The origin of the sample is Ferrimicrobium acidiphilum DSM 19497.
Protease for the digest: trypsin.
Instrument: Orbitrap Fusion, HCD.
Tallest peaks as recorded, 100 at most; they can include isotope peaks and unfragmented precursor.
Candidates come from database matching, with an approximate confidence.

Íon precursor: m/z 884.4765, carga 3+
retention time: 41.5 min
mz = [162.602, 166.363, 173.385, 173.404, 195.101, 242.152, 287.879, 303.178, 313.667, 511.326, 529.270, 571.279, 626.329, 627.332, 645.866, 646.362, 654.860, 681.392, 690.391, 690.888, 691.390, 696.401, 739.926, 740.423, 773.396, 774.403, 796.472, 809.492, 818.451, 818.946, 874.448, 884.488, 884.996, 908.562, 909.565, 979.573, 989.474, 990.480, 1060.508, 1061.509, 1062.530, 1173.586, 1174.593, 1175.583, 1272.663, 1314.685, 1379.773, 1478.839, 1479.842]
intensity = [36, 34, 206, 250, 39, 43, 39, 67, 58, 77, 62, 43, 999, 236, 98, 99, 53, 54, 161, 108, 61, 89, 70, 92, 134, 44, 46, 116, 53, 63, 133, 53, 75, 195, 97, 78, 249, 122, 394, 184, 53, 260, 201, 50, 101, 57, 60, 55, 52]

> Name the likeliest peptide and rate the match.
LLQGVGGALVAANSGAVIADTFPPEQR - 0.99

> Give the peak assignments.
242.152 [internal LQ], 303.178 [y2], 313.667 [y5(2+)], 511.326 [b5], 529.270 [y4], 626.329 [y5], 627.332 [y5 isotope], 696.401 [b8], 773.396 [y6], 774.403 [y6 isotope], 809.492 [b9], 874.448 [y7], 908.562 [b10], 909.565 [b10 isotope], 989.474 [y8], 990.480 [y8 isotope], 1060.508 [y9], 1061.509 [y9 isotope], 1062.530 [y22-17(2+)], 1173.586 [y10], 1174.593 [y10 isotope], 1272.663 [y11], 1379.773 [b16], 1478.839 [b17], 1479.842 [b17 isotope]

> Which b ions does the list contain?
b5, b8, b9, b10, b16 and b17.

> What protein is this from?
Antiseptic resistance protein (qacA1, A0A0D8FS87), residues 110 to 136.

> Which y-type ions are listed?
y2, y4, y5, y6, y7, y8, y9, y10 and y11.